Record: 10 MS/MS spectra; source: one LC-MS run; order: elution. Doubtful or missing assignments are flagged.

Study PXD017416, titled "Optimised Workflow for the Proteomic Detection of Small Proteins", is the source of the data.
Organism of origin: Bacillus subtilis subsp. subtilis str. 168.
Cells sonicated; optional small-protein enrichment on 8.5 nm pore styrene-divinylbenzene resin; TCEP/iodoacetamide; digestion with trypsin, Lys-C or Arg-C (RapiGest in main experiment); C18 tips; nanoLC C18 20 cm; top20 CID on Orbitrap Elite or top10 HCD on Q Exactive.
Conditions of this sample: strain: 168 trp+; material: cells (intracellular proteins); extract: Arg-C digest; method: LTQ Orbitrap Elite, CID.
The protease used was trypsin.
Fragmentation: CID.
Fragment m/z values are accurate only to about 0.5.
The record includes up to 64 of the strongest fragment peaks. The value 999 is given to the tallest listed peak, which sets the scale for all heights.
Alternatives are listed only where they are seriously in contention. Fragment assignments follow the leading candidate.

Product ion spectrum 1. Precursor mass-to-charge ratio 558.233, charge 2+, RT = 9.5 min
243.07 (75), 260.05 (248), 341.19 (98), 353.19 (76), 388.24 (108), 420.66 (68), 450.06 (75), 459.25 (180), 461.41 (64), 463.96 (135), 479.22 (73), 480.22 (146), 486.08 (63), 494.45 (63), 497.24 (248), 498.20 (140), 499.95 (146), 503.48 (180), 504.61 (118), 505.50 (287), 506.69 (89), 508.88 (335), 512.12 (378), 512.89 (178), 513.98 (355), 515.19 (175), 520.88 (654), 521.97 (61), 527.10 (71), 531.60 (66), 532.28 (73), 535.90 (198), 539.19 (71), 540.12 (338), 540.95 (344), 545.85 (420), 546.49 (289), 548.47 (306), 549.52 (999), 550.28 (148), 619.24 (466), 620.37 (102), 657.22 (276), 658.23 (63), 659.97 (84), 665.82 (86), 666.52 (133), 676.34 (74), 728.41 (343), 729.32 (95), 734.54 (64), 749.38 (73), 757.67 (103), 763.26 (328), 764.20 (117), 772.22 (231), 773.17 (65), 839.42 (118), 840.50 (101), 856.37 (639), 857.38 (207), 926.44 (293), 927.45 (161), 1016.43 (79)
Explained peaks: 353.19: y3 +YNG; 497.24: y5 +GS; 657.22: y6 +C(cam); 728.41: y7 +A; 856.37: y8 +K; 1016.43: y9 +C(cam); 508.88: y9²⁺; 260.05: b2 +VC(cam); 388.24: b3 +K; 459.25: b4 +A; 619.24: b5 +C(cam); 676.34: b6 +G; 763.26: b7 +S; 926.44: b8 +Y; 520.88: b9²⁺ +N; 479.22: y5-H2O; 480.22: y5-NH3; 243.07: b2-NH3; 549.52: precursor-H2O²⁺; 620.37: b5 isotope; 729.32: y7 isotope; 764.20: b7 isotope; 857.38: y8 isotope; 927.45: b8 isotope
Peptide candidates:
1) VC(cam)KAC(cam)GSYNG (confidence 99%)
Modified residues: carbamidomethylation on C2 and carbamidomethylation on C5; Molecular formula: C44H70N14O16S2; Cleavages seen: 9 of 9; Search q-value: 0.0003; Cleavage: one end was not made by the enzyme

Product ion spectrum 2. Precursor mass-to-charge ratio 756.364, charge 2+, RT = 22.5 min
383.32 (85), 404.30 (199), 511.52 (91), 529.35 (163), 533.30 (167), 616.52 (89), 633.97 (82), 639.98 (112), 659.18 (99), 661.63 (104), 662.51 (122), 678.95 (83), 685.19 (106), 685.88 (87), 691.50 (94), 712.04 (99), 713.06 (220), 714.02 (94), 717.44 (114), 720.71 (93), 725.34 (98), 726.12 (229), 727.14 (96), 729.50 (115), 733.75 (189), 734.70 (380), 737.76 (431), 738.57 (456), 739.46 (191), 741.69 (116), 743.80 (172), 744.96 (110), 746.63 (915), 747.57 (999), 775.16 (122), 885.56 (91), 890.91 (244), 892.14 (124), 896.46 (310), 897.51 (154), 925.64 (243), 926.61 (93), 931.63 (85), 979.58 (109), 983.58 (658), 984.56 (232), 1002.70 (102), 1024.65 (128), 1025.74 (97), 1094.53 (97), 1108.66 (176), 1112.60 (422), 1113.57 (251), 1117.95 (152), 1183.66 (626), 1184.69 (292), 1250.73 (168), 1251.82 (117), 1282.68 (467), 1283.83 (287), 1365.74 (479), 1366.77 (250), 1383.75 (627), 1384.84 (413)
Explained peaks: 404.30: y4; 533.30: y5 +E; 662.51: y6 +Q(deam); 896.46: y8 +FS; 983.58: y9 +S; 1112.60: y10 +E; 1183.66: y11 +A; 1282.68: y12 +V; 1383.75: y13 +T; 529.35: b5; 616.52: b6 +S; 979.58: b9 +FSQ(deam); 1108.66: b10 +E; 1250.73: b12 +AA; 1365.74: b13 +D; 1094.53: y10-H2O; 383.32: b4-NH3; 747.57: precursor-H2O²⁺; 897.51: y8 isotope; 984.56: y9 isotope; 1113.57: y10 isotope; 1184.69: y11 isotope; 1251.82: b12 isotope; 1283.83: y12 isotope; 1366.77: b13 isotope; 1384.84: y13 isotope
Peptide candidates:
1) KTVAESFSQ(deam)EAADK (confidence 98%)
Modified residues: deamidation on Q9; Molecular formula: C64H102N16O26; Cleavages seen: 11 of 13; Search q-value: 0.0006

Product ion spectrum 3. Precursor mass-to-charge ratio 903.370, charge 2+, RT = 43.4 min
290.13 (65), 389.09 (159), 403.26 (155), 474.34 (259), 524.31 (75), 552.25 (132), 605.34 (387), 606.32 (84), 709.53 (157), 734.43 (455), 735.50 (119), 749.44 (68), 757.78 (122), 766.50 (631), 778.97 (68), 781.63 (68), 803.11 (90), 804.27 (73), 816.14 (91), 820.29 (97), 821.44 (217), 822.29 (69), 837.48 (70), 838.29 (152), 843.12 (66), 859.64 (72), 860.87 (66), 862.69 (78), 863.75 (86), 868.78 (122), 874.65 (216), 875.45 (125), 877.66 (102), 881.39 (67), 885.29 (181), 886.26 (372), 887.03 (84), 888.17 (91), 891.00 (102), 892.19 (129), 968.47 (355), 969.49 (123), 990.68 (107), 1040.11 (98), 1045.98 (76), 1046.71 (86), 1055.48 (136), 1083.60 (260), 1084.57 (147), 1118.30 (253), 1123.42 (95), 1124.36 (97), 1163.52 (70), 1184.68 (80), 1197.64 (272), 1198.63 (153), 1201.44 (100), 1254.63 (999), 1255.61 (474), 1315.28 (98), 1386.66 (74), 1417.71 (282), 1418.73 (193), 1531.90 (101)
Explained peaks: 290.13: y2 +DR; 403.26: y3 +L; 474.34: y4 +A; 605.34: y5 +M; 734.43: y6 +E; 968.47: y8 +AY; 1083.60: y9 +D; 1197.64: y10 +N; 1254.63: y11 +G; 1417.71: y12 +Y; 709.53: y12²⁺; 389.09: b3 +C(cam)LN(deam); 552.25: b4 +Y; 838.29: b7 +GND; 1201.44: b10 +AYE; 820.29: b7-H2O; 1055.48: b9-NH3; 1386.66: b12-NH3; 524.31: a4; 881.39: a8; 606.32: y5 isotope; 735.50: y6 isotope; 969.49: y8 isotope; 1084.57: y9 isotope; 1198.63: y10 isotope; 1255.61: y11 isotope; 1418.73: y12 isotope
Peptide candidates:
1) C(cam)LN(deam)YGNDAYEMALDR (confidence 90%)
Modified residues: carbamidomethylation on C1 and deamidation on N3; Molecular formula: C75H112N20O28S2; Cleavages seen: 10 of 14; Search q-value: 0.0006

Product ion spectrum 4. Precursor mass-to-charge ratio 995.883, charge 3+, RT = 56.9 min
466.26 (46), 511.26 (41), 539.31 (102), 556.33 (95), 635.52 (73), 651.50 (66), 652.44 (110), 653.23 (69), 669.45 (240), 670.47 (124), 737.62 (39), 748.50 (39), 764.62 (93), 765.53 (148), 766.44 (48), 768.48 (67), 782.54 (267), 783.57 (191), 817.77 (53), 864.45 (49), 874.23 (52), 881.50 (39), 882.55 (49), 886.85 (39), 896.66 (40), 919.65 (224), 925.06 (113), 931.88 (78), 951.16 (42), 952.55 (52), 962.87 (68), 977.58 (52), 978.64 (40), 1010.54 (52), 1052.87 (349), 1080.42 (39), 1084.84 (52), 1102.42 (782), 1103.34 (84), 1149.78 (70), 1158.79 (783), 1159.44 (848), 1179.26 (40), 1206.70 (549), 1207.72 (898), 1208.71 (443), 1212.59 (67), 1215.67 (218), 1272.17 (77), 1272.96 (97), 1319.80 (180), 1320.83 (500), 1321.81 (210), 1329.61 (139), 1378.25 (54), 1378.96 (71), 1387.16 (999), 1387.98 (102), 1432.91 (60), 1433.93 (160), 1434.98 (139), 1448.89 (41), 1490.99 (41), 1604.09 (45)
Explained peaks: 817.77: y15²⁺; 874.23: y16²⁺ +L; 1052.87: y19²⁺ +LED; 1102.42: y20²⁺ +V; 1158.79: y21²⁺ +I; 1215.67: y22²⁺ +I; 1272.17: y23²⁺ +N; 1329.61: y24²⁺ +N; 1387.16: y25²⁺ +D; 925.06: y25³⁺; 556.33: b5; 669.45: b6 +I; 782.54: b7 +I; 881.50: b8 +V; 1149.78: y21-H2O²⁺; 652.44: b6-NH3; 764.62: b7-H2O; 765.53: b7-NH3; 864.45: b8-NH3; 977.58: b9-NH3; 882.55: b16-H2O²⁺; 539.31: b5-NH3 or y15-H2O³⁺; 670.47: b6 isotope; 766.44: b7-NH3 isotope; 978.64: b9-NH3 isotope
Peptide candidates:
1) VIDNNIIVLEDLTLDTAKTKEMAAILK via the M+1 peak (confidence 75%)
2) VIDN(deam)NIIVLEDLTLDTAKTKEMAAILK (confidence 5%)
3) VIDNN(deam)IIVLEDLTLDTAKTKEMAAILK (confidence 5%)
The 1 Da shift has two readings: isotope or deamidation.

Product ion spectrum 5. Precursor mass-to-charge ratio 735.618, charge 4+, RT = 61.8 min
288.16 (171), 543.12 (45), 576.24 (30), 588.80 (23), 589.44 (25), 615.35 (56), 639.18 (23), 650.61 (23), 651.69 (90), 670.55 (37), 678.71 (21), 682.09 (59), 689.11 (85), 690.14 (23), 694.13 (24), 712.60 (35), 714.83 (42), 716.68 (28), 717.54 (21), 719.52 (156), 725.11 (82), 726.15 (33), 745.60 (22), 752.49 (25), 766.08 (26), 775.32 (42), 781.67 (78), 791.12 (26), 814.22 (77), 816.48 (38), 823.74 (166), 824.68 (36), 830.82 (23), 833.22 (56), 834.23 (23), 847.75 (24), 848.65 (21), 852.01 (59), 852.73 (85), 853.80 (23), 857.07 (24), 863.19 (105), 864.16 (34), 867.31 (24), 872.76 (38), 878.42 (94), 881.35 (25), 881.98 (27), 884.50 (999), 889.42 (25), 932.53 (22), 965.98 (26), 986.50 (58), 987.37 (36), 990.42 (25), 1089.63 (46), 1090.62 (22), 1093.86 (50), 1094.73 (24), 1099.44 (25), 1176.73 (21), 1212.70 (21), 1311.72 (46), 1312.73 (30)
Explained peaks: 288.16: y2 +IR; 615.35: y5 +PDD; 752.49: y6 +H; 867.31: y7 +D; 1176.73: y10 +PLV; 689.11: y12²⁺ +VT; 745.60: y13²⁺ +I; 814.22: y14²⁺ +H; 863.19: y15²⁺ +V; 651.69: y17³⁺ +LI; 1099.44: b9; 1212.70: b10 +I; 1311.72: b11 +V; 725.11: b12²⁺ +H; 781.67: b13²⁺ +I; 1093.86: b19²⁺; 884.50: b23³⁺; 878.42: b23-H2O³⁺; 1312.73: b11 isotope
Peptide candidates:
1) M(ox)TDQHLEDLIVHIVTPLVDHPDDIR via the M+2 peak (confidence 95%)
Modified residues: oxidation on M1; Molecular formula: C128H205N35O42S; Cleavages seen: 11 of 24; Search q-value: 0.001

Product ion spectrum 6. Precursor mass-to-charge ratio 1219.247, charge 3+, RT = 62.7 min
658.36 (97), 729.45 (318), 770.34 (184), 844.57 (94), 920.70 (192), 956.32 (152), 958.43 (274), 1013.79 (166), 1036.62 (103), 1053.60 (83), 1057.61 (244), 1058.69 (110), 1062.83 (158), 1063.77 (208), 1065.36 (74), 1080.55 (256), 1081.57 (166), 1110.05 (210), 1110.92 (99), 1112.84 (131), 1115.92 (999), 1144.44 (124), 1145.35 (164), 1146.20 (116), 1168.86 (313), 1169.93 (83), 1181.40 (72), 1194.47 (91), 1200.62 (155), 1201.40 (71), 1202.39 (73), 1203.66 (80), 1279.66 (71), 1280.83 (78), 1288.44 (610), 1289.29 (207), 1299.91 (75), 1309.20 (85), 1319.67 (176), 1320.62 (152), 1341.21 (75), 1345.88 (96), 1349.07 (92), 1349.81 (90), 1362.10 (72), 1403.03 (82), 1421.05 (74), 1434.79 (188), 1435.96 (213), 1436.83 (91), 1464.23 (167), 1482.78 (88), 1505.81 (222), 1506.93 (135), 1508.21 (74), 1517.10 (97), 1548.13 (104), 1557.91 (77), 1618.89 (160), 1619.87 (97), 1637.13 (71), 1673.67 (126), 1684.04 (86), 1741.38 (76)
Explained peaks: 658.36: y6; 729.45: y7 +A; 844.57: y8 +D; 958.43: y9 +N; 1057.61: y10 +V; 1319.67: y12 +VY; 1434.79: y13 +D; 1505.81: y14 +A; 1618.89: y15 +L; 1288.44: y24²⁺; 1345.88: y25²⁺ +D; 1673.67: y31²⁺; 1168.86: b21²⁺; 1349.81: b24²⁺ +VYV; 1464.23: b26²⁺ +ND; 1741.38: b32²⁺; 1203.66: y11-NH3; 1115.92: b31³⁺ or y31³⁺; 1058.69: y10 isotope; 1320.62: y12 isotope; 1506.93: y14 isotope
Peptide candidates:
1) FYPGEEKN(deam)DPELAKAFAELADVYVNDAFGAAHR (confidence 70%)

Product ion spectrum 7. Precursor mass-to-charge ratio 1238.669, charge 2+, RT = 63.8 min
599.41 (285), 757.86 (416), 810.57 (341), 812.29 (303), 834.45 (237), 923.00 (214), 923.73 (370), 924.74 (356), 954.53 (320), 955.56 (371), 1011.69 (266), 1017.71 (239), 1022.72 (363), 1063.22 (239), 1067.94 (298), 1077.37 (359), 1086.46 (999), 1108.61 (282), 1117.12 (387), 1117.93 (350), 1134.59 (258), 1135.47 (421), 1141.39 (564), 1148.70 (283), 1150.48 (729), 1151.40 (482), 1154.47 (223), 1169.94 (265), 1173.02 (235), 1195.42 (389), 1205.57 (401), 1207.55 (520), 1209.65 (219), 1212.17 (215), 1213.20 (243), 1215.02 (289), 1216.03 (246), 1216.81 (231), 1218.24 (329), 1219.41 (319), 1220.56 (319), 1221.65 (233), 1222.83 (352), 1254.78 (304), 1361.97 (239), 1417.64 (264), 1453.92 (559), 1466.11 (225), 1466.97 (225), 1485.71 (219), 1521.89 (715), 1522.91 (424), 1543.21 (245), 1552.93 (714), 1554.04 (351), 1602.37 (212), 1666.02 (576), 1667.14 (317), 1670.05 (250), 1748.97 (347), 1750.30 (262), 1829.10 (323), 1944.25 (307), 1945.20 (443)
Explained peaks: 810.57: y7; 923.73: y8 +L; 1022.72: y9 +V; 1222.83: y11 +AE; 1521.89: y14 +GEL; 1748.97: y16 +NI; 1117.12: y21²⁺; 599.41: b6; 954.53: b9 +KNI; 1011.69: b10 +G; 1453.92: b14; 1552.93: b15 +V; 1666.02: b16 +L; 1829.10: b17 +Y; 1944.25: b18 +D; 1150.48: b21²⁺ +KVQ; 1134.59: y10-NH3; 1522.91: y14 isotope; 1554.04: b15 isotope; 1667.14: b16 isotope; 1945.20: b18 isotope
Peptide candidates:
1) IELSGVKNIGELAEVLYDKVQSA via the M+1 peak (confidence 95%)
Modified residues: none; Molecular formula: C110H183N27O37; Cleavages seen: 12 of 22; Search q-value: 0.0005

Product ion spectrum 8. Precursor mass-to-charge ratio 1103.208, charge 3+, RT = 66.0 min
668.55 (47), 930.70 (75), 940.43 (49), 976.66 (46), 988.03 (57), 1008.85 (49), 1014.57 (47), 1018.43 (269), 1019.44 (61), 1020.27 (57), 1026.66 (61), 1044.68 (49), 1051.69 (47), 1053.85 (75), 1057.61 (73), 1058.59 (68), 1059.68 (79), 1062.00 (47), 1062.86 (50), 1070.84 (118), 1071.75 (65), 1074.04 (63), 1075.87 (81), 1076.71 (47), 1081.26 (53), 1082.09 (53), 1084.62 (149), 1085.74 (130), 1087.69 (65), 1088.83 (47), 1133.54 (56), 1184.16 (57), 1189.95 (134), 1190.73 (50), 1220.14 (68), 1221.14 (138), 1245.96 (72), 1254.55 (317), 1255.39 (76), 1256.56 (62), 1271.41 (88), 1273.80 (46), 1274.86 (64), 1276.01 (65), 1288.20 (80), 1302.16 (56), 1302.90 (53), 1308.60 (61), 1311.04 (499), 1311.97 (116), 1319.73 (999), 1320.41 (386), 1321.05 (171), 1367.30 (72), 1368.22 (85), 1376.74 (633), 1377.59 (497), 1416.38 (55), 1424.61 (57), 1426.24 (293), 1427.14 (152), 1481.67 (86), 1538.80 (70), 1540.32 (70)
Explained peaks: 1018.43: y17²⁺; 1075.87: y18²⁺ +D; 1189.95: y20²⁺ +NN; 1311.04: y22²⁺ +IE; 1481.67: y25²⁺ +NNI; 1059.68: b19²⁺; 1254.55: y21²⁺ or b11-H2O
Peptide candidates:
1) TMLNNIIENNDGPFENSTIQ(deam)HIFKEIFK (confidence 45%)
2) TMLNNIIENNDGPFEN(deam)STIQHIFKEIFK (confidence 10%)
3) TMLNNIIEN(deam)NDGPFENSTIQHIFKEIFK (confidence 10%)
4) TMLNNIIENN(deam)DGPFENSTIQHIFKEIFK (confidence 10%)
The fragments leave the site open.

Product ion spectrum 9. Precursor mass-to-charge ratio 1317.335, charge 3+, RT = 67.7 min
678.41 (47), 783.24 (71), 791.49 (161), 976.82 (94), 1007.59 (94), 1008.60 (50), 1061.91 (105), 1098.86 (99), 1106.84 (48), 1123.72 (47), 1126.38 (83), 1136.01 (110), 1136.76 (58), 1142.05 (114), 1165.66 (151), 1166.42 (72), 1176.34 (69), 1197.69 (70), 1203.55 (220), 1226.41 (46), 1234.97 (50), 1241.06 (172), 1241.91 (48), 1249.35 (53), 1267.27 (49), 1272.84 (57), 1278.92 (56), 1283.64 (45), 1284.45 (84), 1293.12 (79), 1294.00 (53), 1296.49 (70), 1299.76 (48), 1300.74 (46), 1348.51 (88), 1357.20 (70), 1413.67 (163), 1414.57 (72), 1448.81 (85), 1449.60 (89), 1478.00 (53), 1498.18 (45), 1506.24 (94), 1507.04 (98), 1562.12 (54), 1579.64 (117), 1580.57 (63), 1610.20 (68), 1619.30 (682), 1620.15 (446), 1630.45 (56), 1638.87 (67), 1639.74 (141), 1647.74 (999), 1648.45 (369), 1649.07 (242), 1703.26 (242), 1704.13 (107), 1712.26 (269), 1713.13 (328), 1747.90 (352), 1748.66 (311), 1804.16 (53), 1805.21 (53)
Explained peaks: 678.41: y6; 791.49: y7 +I; 1007.59: y9 +TD; 976.82: y18²⁺; 1061.91: y20²⁺ +AV; 1126.38: y21²⁺ +E; 1176.34: y22²⁺ +V; 1293.12: y24²⁺ +SF; 1357.20: y25²⁺ +Q; 1449.60: y27²⁺ +AL; 1506.24: y28²⁺ +N; 1619.30: y30²⁺ +PE; 1647.74: y31²⁺ +G; 1098.86: y31³⁺; 1712.26: y32²⁺ +E; 1142.05: y32³⁺; 1747.90: y33²⁺ +A; 1165.66: y33³⁺; 1203.55: y34³⁺ +L; 1123.72: b11; 1579.64: b30²⁺; 1638.87: y31-H2O²⁺; 1703.26: y32-H2O²⁺; 1008.60: y9 isotope
Peptide candidates:
1) VEILAEGPENALQSFVEAVKN(deam)GSPFSKVTDISVTESR via the M+1 peak (confidence 90%)
Modified residues: deamidation on N21; Molecular formula: C173H278N44O61; Cleavages seen: 17 of 36

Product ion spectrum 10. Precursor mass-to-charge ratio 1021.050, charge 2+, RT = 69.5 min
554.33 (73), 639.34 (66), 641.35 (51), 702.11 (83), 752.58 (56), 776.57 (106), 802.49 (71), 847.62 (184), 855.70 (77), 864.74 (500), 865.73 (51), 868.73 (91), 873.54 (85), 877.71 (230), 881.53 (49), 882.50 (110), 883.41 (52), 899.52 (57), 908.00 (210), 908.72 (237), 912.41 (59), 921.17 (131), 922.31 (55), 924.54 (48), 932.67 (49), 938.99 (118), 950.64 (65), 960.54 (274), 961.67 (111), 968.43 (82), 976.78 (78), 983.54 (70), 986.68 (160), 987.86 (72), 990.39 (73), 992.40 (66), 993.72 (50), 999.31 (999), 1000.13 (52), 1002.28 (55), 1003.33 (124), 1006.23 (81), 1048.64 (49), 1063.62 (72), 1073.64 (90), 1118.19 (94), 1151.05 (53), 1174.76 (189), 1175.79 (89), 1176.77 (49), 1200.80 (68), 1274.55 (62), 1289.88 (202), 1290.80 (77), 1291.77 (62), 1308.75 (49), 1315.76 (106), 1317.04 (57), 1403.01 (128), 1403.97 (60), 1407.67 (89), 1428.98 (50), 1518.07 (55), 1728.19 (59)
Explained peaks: 776.57: y7; 847.62: y8 +A; 960.54: y9 +I; 1073.64: y10 +I; 1174.76: y11 +T; 1289.88: y12 +D; 1403.01: y13 +I; 702.11: y13²⁺; 1518.07: y14 +D; 1728.19: y16 +PL; 864.74: y16²⁺; 908.00: y17²⁺ +S; 639.34: b6; 752.58: b7 +I; 968.43: b9 +DT; 950.64: b9-H2O; 1063.62: b10-H2O; 961.67: y9 isotope; 1175.79: y11 isotope; 1290.80: y12 isotope; 1403.97: y13 isotope
Peptide candidates:
1) (+26)-TVSPLDIDTIIASVEKTGR (confidence 80%)